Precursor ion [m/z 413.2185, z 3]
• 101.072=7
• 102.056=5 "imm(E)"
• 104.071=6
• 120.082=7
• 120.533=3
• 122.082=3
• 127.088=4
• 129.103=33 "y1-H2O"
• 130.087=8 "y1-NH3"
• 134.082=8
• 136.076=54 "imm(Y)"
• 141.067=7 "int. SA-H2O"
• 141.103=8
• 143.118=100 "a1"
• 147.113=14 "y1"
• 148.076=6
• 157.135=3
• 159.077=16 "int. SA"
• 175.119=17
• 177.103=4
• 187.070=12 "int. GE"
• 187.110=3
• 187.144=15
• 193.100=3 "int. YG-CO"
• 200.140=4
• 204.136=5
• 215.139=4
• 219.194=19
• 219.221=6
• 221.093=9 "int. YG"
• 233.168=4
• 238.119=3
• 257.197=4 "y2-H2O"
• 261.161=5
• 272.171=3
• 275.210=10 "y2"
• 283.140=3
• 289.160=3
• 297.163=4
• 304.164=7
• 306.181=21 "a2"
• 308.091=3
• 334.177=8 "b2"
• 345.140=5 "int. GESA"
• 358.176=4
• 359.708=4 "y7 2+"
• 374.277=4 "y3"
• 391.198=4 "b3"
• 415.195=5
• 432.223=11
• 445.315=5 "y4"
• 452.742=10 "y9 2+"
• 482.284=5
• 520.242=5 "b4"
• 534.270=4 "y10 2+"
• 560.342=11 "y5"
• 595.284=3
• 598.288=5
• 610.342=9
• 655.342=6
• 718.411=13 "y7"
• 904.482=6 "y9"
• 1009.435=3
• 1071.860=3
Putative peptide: [Carbamidomethyl]-IYGESADAVKK - fairly confident
Calculated mass: 1236.6350 Da
Backbone bonds with an ion: 9 of 10
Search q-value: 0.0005
From protein: RNA-binding protein FXR1 (FXR1, P51114)
Residues: 264-274
Protein's organism: Homo sapiens
Observed mass: 1236.634 Da
Residues whose order the peaks leave open: S5-A6

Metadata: The sample derives from Homo sapiens. The sample: material: CD4+ T helper cells (TH0 culture); treatment: UV crosslinking; extract: oligo-dT RNA interactome capture eluate, RNase treated. Protease for the digest: trypsin. The measurements used Q Exactive HF as the mass spectrometer and HCD for fragmentation.